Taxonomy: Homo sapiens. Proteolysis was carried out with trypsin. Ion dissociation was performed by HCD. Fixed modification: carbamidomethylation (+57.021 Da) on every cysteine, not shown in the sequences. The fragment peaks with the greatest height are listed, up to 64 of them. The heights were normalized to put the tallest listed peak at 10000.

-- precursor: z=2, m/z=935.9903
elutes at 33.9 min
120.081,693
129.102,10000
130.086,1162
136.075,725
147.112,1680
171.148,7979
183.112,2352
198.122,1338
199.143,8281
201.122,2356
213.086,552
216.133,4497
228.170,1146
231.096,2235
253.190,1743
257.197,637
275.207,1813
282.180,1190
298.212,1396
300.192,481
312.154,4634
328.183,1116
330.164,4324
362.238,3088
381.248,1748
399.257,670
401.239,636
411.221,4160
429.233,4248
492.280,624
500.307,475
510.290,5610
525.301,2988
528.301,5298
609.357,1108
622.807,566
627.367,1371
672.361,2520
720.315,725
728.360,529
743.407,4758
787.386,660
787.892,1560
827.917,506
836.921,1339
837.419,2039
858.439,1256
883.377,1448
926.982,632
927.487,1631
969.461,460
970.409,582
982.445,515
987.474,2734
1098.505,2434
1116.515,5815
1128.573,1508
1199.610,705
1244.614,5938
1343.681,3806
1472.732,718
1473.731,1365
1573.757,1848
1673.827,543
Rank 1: VVVTEVKEEDAFYSKK
Certainty: firm, 99%
Not ruled out: -
Modified residues: none; Formula: C85H135N19O28; Monoisotopic mass: 1869.9724 Da; Bond coverage: 14 of 15; From protein: Nuclear pore complex protein Nup50 (NUP50, Q9UKX7)
Labelled peaks:
m/z 147.112: y1
m/z 275.207: y2
m/z 362.238: y3
m/z 525.301: y4
m/z 743.407: y6
m/z 858.439: y7
m/z 987.474: y8
m/z 1116.515: y9
m/z 1244.614: y10
m/z 622.807: y10++
m/z 1343.681: y11
m/z 1472.732: y12
m/z 1573.757: y13
m/z 787.386: y13++
m/z 836.921: y14++
m/z 199.143: b2
m/z 298.212: b3
m/z 399.257: b4
m/z 528.301: b5
m/z 627.367: b6
m/z 1128.573: b10
m/z 1199.610: b11
m/z 129.102: y1-H2O
m/z 130.086: y1-NH3
m/z 257.197: y2-H2O
m/z 969.461: y8-H2O
m/z 1098.505: y9-H2O
m/z 827.917: y14-H2O++
m/z 381.248: b4-H2O
m/z 510.290: b5-H2O
m/z 609.357: b6-H2O
m/z 171.148: a2
m/z 500.307: a5
m/z 926.982: precursor-H2O++
m/z 183.112: internal VT-H2O
m/z 198.122: internal SK-H2O
m/z 201.122: internal VT
m/z 213.086: internal TE-H2O
m/z 216.133: internal SK
m/z 228.170: internal VK
m/z 231.096: internal TE
m/z 282.180: internal VVT-H2O
m/z 300.192: internal VVT
m/z 312.154: internal VTE-H2O
m/z 330.164: internal VTE
m/z 429.233: internal VVTE
m/z 120.081: imm(F)
m/z 136.075: imm(Y)
m/z 837.419: y14++ M+1